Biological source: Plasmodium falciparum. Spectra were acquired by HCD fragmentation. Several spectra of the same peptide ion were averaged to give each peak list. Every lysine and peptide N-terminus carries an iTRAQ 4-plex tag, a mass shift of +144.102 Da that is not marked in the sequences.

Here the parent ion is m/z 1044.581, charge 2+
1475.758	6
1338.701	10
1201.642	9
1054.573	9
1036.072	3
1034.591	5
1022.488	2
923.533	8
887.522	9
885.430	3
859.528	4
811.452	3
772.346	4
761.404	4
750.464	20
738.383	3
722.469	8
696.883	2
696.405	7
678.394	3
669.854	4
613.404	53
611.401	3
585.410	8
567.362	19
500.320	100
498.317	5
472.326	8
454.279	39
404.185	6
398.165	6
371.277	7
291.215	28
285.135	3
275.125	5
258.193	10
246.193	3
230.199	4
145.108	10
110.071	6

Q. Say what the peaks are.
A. y1 291.215; y2 454.279; y3 567.362; y4 696.405; y6 923.533; y7 1054.573; y8 1201.642; y9 1338.701; y9^2+ 669.854; y10 1475.758; y10^2+ 738.383; b1 258.193; b2 371.277; b3 500.320; b4 613.404; b5 750.464; b6 887.522; b7 1034.591; b10^2+ 696.883; b11^2+ 761.404; y4-H2O 678.394; a1 230.199; a3 472.326; a4 585.410; a5 722.469; a6 859.528; p-NH3^2+ 1036.072; int(HH) 275.125; int(HF) 285.135; immonium H 110.071; cleaved tag 145.108

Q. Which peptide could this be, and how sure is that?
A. IIEIHHFMLNELYK (firm)

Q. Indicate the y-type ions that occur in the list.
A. y1, y2, y3, y4, y6, y7, y8, y9 and y10.

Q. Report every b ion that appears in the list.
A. b1, b2, b3, b4, b5, b6, b7, b10 and b11.

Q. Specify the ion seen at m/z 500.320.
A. Ion: b3. m/z: 500.320. Corresponds to the first 3 residues (IIE), charge 1+.